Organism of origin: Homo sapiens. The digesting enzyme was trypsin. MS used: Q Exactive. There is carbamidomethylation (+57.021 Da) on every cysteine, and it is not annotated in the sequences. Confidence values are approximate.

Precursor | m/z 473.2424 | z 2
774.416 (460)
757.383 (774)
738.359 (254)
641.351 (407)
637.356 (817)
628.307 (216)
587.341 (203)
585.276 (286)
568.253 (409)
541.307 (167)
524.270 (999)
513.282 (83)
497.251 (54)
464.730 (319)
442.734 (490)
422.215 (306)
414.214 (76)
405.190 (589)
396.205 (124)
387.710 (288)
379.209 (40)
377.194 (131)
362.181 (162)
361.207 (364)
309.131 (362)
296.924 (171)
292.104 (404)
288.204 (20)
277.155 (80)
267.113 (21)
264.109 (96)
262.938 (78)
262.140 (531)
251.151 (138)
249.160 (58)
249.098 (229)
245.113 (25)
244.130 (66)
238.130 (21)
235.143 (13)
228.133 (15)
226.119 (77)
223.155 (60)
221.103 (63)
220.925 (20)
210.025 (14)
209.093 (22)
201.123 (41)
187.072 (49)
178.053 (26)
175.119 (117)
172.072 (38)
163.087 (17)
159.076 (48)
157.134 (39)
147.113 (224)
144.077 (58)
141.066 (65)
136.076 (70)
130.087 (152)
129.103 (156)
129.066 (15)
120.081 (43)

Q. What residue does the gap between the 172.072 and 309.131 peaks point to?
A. Difference 137.059, in line with histidine (H) (residue mass 137.059).

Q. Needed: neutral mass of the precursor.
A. 944.470 Da, found by subtracting 1.00728 from the m/z and multiplying the difference by 2.

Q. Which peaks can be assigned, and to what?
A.
y4	524.270
y5	637.356
y6-NH3	757.383
b3-NH3	405.190
y2	262.140
y6	774.416
b4-NH3	568.253
b2-NH3	292.104
y3	361.207
b2	309.131
parent-NH3^2	464.730
b3	422.215
y6^2	387.710
b4	585.276
y1	147.113
y1-H2O	129.103
y1-NH3	130.087
HL internal	251.151
HLYV internal	513.282
LY internal	277.155
HLY internal	414.214
Imm-Y	136.076
y2-H2O	244.130
HL-CO internal	223.155
LY-CO internal	249.160
a1	144.077
b1	172.072
y2-NH3	245.113

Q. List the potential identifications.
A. {"[Carbamyl]-QHLYVDK": "high"}

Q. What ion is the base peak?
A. m/z 524.270 represents y4, namely the last 4 residues (YVDK), charge 1+.

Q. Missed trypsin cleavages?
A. None present.